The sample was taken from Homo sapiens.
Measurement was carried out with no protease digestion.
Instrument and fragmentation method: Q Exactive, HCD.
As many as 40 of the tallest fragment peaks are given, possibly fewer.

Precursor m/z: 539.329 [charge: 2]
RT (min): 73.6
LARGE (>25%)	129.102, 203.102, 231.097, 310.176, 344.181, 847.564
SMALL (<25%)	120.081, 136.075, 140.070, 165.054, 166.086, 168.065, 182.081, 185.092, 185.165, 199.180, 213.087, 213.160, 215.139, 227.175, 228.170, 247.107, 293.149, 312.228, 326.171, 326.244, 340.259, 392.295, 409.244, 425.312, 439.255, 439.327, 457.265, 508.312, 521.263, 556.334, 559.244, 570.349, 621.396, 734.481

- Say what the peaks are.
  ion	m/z
Y immonium	136.075
y1+	182.081
int IV-CO	185.165
int LL-CO	199.180
a2+	203.102
b2-H2O+	213.087
int IV	213.160
int LL	227.175
int VK	228.170
b2+	231.097
y2-NH3+	293.149
y2+	310.176
int IVV	312.228
b3-H2O+	326.171
int LIV	326.244
int LLI	340.259
b3+	344.181
y3+	409.244
int LIVV	425.312
b4-H2O+	439.255
int LLIV	439.327
b4+	457.265
y4+	508.312
b5+	570.349
y5+	621.396
y6+	734.481
y7+	847.564

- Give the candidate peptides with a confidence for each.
  1. TELLIVVKY 99%

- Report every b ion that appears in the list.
  b2, b3, b4 and b5.

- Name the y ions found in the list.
  y1, y2, y3, y4, y5, y6 and y7.

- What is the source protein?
  Phosphatidylserine synthase 2 (PTDSS2, Q9BVG9), residues 391 to 399.